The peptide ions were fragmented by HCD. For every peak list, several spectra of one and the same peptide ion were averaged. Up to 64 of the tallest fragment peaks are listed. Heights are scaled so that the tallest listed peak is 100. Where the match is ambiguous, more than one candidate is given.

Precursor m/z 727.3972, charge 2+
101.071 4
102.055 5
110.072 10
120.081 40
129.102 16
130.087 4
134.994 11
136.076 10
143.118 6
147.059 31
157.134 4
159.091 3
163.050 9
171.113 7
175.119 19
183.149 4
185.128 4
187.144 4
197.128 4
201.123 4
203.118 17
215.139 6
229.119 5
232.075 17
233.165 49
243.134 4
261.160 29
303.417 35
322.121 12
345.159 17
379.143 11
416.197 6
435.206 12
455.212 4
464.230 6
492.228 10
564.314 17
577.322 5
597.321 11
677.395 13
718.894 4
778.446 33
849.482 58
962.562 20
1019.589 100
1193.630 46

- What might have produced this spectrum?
  - IFM(carb)GLATIFLER, high

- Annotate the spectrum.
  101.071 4 n/a
102.055 5 imm. E
110.072 10 n/a
120.081 40 imm. F
129.102 16 n/a
130.087 4 n/a
134.994 11 n/a
136.076 10 n/a
143.118 6 internal GL-CO
147.059 31 n/a
157.134 4 internal LA-CO
159.091 3 n/a
163.050 9 n/a
171.113 7 internal GL
175.119 19 y1
183.149 4 n/a
185.128 4 internal LA
187.144 4 internal TI-CO
197.128 4 internal TI-H2O
201.123 4 n/a
203.118 17 n/a
215.139 6 internal TI
229.119 5 n/a
232.075 17 internal M(carb)G
233.165 49 a2
243.134 4 internal LE
261.160 29 b2
303.417 35 n/a
322.121 12 internal FM(carb)
345.159 17 internal M(carb)GL
379.143 11 internal FM(carb)G
416.197 6 internal M(carb)GLA
435.206 12 b3
455.212 4 n/a
464.230 6 a4
492.228 10 b4
564.314 17 y4
577.322 5 n/a
597.321 11 y10(2+)
677.395 13 y5
718.894 4 n/a
778.446 33 y6
849.482 58 y7
962.562 20 y8
1019.589 100 y9
1193.630 46 y10

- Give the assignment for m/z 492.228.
  The m/z 492.228 peak is b4, meaning the first 4 residues (IFMG), charge 1+.

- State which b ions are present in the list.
  b2, b3 and b4.